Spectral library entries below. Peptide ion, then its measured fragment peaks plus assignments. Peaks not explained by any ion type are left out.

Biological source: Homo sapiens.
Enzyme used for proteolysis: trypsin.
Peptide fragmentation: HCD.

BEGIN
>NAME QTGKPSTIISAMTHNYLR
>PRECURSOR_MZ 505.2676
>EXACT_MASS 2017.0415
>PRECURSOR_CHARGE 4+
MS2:
- 110.072 (16) "imm. H"
- 136.076 (5) "imm. Y"
- 159.076 (5) "internal-TG"
- 175.120 (25) "y1"
- 183.114 (10) "internal-IS-H2O"
- 185.092 (5) "internal-PS"
- 186.125 (6) "internal-GK"
- 201.124 (12) "internal-IS"
- 252.110 (12) "internal-HN"
- 288.204 (15) "y2"
- 351.689 (29) "y5++"
- 384.225 (16) "internal-TGKP"
- 402.213 (20) "y6++"
- 451.269 (36) "y3"
- 467.736 (21) "y7++"
- 500.767 (32) "prec-H2O++++"
- 501.017 (40) "prec-NH3++++"
- 503.255 (27) "y8++"
- 535.283 (5) "y14+++"
- 537.763 (12) "y9-H2O++"
- 546.769 (100) "y9++"
- 594.305 (10) "y10-H2O++"
- 603.310 (52) "y10++"
- 659.853 (5) "y11++"
- 682.352 (5) "b7-H2O"
- 683.342 (23) "b7-NH3"
- 702.370 (42) "y5"
- 796.421 (17) "b8-NH3"
- 802.424 (5) "y14++"
- 802.924 (6) "y14++ isotope"
- 803.419 (48) "y6"
- 1005.502 (12) "y8"
- 1092.528 (22) "y9"
END
Reliability: 99%

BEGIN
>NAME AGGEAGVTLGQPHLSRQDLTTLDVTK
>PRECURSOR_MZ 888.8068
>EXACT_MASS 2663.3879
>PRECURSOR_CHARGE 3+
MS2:
- 102.054 (4) "imm. E"
- 129.102 (3) "y1-H2O"
- 147.113 (4) "y1"
- 186.087 (11) "b3"
- 187.071 (9) "internal-GE"
- 201.086 (3) "internal-EA"
- 244.092 (9) "internal-QD"
- 248.160 (9) "y2"
- 258.109 (12) "internal-GEA"
- 258.145 (4) "internal-GVT"
- 287.135 (13) "a4"
- 297.120 (5) "b4-H2O"
- 315.129 (30) "b4"
- 347.229 (5) "y3"
- 358.174 (7) "a5"
- 368.157 (4) "b5-H2O"
- 386.167 (9) "b5"
- 425.182 (4) "b6-H2O"
- 443.186 (15) "b6"
- 514.260 (13) "a7"
- 524.250 (4) "b7-H2O"
- 542.255 (11) "b7"
- 862.470 (34) "y15++"
- 955.011 (49) "y17++"
- 1011.550 (28) "y18++"
- 1062.075 (100) "y19++"
- 1102.601 (3) "y20-H2O++"
- 1111.614 (16) "y20++"
- 1140.119 (69) "y21++"
- 1175.638 (31) "y22++"
END
Reliability: 99%

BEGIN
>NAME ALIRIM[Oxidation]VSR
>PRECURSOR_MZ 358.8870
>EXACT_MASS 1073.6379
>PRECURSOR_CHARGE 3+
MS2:
- 112.087 (2) "imm. R-NH3"
- 157.134 (83) "a2"
- 158.093 (5) "y1-NH3"
- 175.119 (11) "y1"
- 185.128 (15) "b2"
- 245.125 (4) "y2-NH3"
- 262.151 (4) "y2"
- 270.192 (5) "internal-IR"
- 348.711 (1) "b6-H2O++"
- 357.224 (8) "y6-CH4SO++"
- 361.219 (5) "y3"
- 383.277 (2) "internal-LIR"
- 389.224 (10) "y6++"
- 413.767 (100) "y7-CH4SO++"
- 436.761 (3) "y7-H2O++"
- 444.257 (6) "y4-CH4SO"
- 445.766 (87) "y7++"
- 470.309 (15) "y8-CH4SO++"
- 502.309 (11) "y8++"
- 508.253 (2) "y4"
- 530.314 (3) "internal-IRIM[Oxidation]"
- 557.341 (12) "y5-CH4SO"
- 621.340 (5) "y5"
- 760.412 (1) "y6-NH3"
END
Reliability: 99%

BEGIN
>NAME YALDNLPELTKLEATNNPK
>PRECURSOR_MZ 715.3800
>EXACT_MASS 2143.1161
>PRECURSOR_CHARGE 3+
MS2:
- 129.102 (6) "y1-H2O"
- 136.075 (64) "imm. Y"
- 147.112 (2) "y1"
- 200.139 (3) "internal-NL-CO"
- 207.112 (56) "a2"
- 226.152 (3) "y2-H2O"
- 227.102 (7) "internal-PE"
- 228.135 (4) "internal-NL"
- 230.077 (14) "internal-DN"
- 235.107 (58) "b2"
- 243.134 (3) "internal-EL"
- 244.165 (13) "y2"
- 340.187 (5) "internal-LPE"
- 343.161 (27) "internal-LDN"
- 414.197 (5) "internal-ALDN"
- 463.213 (4) "b4"
- 560.235 (4) "b5-NH3"
- 569.328 (5) "internal-PELTK"
- 644.337 (14) "y6"
- 727.895 (100) "y13++"
- 773.377 (18) "y7"
- 784.437 (14) "y14++"
- 841.454 (20) "y15++"
- 886.465 (32) "y8"
- 890.452 (13) "y16-NH3++"
- 898.970 (38) "y16++"
- 955.512 (32) "y17++"
- 991.028 (12) "y18++"
- 991.522 (18) "y18++ isotope"
- 1115.601 (22) "y10"
- 1228.693 (4) "y11"
- 1454.788 (27) "y13"
END
Reliability: 99%

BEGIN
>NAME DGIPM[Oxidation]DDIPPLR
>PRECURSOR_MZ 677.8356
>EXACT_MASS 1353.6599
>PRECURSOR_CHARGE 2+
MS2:
- 175.118 (18) "y1"
- 245.095 (19) "internal-PM[Oxidation]"
- 360.122 (5) "internal-PM[Oxidation]D"
- 385.256 (11) "y3"
- 465.280 (14) "y4-NH3"
- 475.148 (33) "internal-PM[Oxidation]DD"
- 482.308 (100) "y4"
- 486.742 (4) "y8++"
- 503.271 (31) "y9-CH4SO++"
- 535.270 (58) "y9++"
- 588.232 (9) "internal-PM[Oxidation]DDI"
- 595.390 (42) "y5"
- 710.417 (16) "y6"
- 825.445 (46) "y7"
- 908.479 (18) "y8-CH4SO"
- 972.477 (20) "y8"
- 1005.533 (60) "y9-CH4SO"
- 1069.535 (26) "y9"
END
Reliability: 99%